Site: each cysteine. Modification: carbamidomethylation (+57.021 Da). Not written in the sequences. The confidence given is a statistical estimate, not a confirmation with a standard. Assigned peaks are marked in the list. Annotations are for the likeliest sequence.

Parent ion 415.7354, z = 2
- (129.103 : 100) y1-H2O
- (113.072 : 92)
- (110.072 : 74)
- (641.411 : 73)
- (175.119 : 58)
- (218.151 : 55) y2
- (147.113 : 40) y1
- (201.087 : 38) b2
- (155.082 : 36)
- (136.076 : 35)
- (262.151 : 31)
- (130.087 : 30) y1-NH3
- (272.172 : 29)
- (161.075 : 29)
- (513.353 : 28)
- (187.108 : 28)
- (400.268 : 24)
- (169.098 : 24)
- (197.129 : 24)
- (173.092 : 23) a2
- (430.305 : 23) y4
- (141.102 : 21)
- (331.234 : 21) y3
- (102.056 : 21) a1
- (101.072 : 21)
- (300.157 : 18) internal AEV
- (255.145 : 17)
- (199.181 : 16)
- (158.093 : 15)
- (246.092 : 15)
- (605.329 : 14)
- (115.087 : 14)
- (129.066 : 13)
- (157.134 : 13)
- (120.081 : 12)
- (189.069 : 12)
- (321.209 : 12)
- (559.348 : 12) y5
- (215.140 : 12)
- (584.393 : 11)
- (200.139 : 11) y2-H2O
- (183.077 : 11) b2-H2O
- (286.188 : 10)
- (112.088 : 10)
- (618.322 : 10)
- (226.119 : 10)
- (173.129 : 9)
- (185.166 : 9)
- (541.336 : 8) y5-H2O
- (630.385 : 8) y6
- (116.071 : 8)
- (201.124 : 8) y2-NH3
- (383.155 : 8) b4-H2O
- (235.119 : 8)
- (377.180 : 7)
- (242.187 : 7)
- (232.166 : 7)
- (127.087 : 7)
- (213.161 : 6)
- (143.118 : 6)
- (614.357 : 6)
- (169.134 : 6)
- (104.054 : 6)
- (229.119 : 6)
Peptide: EAAEVIAK
Posterior probability: 0.99
Modifications: none; Mass error: +2.1 ppm; Backbone bonds with an ion: 6 of 7; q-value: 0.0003; From protein: Aspartokinase (NCU04118, Q1K7N1); Organism: Neurospora crassa

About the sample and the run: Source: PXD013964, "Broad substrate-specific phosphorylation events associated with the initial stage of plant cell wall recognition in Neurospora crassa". Origin (species): Neurospora crassa. Sample conditions: strain: FGSC 2489; genotype: wild type; medium: Vogel's salts, pre-grown on 2% sucrose; treatment: cellobiose; dose: 0.5%; time: 2 minute. Proteins were digested with trypsin. These spectra were measured on Q Exactive.